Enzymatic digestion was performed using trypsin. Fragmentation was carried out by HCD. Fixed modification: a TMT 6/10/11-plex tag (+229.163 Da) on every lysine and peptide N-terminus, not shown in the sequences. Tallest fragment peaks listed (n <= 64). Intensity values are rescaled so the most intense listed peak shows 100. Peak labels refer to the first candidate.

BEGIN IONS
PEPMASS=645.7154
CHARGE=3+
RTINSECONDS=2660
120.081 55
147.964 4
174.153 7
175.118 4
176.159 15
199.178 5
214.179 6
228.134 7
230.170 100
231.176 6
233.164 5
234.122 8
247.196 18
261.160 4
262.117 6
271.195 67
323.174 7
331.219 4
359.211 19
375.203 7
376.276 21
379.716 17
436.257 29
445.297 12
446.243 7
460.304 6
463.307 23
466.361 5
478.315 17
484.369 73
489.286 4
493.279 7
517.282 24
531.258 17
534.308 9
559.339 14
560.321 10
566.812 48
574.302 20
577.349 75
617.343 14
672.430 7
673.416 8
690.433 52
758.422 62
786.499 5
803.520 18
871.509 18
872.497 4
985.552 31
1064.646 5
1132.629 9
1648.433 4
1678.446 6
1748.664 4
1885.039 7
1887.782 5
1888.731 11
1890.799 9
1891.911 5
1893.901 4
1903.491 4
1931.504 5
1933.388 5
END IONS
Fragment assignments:
y1 +K 376.276
y2 +S 463.307
y3 +N 577.349
y4 +L 690.433
y5 +L 803.520
y7 +NF 1064.646
b1 +E 359.211
b2 +S 446.243
b3 +A 517.282
b5 +QL 758.422
b6 +I 871.509
b7 +N 985.552
b8 +F 1132.629
y2-H2O 445.297
y3-H2O 559.339
y3-NH3 560.321
y4-H2O 672.430
y4-NH3 673.416
y5-NH3 786.499
a1 331.219
a3 489.286
int. IN 228.134
int. FL-CO 233.164
int. NF-CO 234.122
int. FL 261.160
int. NF 262.117
int. INF 375.203
imm(F) 120.081
tag ion 230.170
tag ion 13C 231.176
Hits: {"ESAQLINFLLNSK": "high, 90%"}
Modifications: only the fixed ones | Error: +0.1 ppm | Bond coverage: 11 of 12 | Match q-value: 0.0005 | Precursor neutral mass: 1934.124 Da | Order not shown by the fragments: Q4-L5